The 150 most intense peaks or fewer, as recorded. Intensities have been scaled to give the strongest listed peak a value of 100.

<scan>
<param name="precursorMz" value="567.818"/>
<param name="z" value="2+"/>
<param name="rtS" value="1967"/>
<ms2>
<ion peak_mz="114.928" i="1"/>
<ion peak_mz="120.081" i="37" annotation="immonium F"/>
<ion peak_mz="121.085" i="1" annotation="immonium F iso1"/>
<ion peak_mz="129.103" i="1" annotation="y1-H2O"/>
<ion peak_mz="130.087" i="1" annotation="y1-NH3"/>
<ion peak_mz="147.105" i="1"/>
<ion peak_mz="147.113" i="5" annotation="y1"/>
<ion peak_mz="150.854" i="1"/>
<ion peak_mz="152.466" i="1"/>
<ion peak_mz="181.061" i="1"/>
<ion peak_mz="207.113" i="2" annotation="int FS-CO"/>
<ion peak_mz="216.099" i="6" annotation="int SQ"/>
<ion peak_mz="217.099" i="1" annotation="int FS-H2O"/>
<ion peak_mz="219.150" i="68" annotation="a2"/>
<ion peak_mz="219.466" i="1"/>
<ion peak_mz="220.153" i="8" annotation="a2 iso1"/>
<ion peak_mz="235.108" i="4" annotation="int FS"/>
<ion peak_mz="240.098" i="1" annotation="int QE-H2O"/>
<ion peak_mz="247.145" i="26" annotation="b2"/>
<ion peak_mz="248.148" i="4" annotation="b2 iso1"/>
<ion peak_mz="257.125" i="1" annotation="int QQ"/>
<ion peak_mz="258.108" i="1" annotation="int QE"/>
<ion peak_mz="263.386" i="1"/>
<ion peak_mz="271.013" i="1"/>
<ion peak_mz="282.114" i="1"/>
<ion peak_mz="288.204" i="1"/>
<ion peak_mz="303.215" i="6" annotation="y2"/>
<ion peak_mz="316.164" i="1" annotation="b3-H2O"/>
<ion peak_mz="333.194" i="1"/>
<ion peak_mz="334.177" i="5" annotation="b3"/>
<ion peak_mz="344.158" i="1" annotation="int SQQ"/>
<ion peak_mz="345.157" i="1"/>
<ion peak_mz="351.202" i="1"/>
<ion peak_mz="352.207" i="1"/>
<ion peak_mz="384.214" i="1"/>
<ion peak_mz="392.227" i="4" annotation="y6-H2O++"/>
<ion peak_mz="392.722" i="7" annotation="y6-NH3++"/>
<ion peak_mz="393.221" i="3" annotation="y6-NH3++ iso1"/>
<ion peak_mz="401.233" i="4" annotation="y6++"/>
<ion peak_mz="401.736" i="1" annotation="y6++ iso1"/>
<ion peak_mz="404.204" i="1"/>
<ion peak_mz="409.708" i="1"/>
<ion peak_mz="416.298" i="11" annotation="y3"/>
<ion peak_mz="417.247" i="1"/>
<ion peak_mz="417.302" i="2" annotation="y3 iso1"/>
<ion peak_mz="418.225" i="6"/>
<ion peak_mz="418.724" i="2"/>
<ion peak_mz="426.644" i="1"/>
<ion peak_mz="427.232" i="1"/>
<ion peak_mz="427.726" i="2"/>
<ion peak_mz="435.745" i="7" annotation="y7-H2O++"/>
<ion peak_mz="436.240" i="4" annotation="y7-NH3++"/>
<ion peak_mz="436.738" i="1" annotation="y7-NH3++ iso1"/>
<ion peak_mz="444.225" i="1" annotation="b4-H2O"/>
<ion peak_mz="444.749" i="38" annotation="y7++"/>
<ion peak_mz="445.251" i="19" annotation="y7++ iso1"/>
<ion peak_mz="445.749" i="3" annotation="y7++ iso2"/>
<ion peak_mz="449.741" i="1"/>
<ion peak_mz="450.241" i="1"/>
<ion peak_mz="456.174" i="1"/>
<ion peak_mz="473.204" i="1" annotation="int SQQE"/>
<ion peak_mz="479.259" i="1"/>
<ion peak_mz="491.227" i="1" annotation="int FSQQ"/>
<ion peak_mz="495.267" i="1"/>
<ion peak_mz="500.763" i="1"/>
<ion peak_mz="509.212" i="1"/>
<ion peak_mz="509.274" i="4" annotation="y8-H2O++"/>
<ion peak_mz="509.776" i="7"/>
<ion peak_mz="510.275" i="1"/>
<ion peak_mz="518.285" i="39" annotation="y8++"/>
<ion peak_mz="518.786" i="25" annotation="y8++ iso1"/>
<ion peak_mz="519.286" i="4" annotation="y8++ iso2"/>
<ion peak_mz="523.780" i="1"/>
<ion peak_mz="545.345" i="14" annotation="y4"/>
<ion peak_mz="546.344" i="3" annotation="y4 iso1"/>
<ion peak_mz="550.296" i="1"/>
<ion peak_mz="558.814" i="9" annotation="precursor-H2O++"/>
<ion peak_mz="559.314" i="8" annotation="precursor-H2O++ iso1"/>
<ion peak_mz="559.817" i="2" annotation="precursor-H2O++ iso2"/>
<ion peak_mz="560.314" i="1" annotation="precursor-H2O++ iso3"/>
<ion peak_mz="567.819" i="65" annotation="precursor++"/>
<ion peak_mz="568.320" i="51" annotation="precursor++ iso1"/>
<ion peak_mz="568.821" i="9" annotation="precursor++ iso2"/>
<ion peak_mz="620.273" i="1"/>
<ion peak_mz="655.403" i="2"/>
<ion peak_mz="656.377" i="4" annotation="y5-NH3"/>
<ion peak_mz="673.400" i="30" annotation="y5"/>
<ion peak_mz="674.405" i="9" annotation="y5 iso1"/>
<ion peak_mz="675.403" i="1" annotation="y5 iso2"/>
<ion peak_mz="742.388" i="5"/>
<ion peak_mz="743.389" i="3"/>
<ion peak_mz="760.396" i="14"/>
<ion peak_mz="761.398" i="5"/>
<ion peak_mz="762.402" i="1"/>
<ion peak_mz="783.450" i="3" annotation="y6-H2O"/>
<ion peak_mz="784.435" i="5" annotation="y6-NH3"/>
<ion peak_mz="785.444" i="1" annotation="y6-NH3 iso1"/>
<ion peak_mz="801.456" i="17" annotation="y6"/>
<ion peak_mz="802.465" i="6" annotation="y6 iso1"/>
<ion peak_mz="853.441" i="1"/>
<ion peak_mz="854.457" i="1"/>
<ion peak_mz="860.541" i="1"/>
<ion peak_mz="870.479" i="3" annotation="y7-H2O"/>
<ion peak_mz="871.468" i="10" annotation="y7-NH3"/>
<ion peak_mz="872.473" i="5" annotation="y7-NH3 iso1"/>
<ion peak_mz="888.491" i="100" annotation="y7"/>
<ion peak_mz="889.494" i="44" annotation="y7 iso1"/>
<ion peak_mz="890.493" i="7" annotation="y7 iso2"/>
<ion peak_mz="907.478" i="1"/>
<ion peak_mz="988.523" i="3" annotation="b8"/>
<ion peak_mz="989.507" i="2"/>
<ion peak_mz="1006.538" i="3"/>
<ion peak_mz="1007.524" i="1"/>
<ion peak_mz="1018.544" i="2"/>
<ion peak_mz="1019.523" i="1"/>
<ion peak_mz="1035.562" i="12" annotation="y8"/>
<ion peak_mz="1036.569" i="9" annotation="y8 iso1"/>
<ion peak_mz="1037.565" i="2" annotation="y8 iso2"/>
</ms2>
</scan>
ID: VFSQQELRK [firm, 99%]
Mods: none | Bond coverage: 8 of 8 | From protein: Methionine-R-sulfoxide reductase B3 (MSRB3, Q8IXL7)

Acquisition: The sample comes from Homo sapiens. The method of fragmentation was HCD.